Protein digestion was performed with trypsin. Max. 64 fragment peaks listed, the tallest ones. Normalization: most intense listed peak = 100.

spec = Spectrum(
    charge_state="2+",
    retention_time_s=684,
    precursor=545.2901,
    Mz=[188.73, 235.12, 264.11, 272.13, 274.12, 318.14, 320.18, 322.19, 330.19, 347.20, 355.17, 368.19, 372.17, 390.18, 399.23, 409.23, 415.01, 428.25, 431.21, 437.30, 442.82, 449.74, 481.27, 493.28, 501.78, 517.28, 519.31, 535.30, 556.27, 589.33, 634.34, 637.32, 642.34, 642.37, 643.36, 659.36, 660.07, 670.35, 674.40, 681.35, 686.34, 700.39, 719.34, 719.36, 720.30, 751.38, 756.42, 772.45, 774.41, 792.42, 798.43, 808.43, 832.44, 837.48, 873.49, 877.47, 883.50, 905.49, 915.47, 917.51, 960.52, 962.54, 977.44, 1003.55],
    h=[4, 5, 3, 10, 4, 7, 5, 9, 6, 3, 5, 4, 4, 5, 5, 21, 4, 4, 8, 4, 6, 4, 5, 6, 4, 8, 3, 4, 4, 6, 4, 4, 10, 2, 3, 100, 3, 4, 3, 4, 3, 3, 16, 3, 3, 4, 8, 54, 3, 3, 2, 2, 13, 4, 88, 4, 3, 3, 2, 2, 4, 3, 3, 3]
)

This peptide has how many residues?
It has 9 residues.

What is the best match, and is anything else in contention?
SETLLHSFR (99%)

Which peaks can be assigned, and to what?
318.14 → b3
409.23 → y3
428.25 → y7-H2O++
431.21 → b4
501.78 → y8++
642.34 → y5-NH3
659.36 → y5
681.35 → b6
772.45 → y6
873.49 → y7
915.47 → b8

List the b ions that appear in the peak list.
b3, b4, b6 and b8.

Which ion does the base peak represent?
What appears at m/z 659.36 is y5, namely the last 5 residues (LHSFR), charge 1+.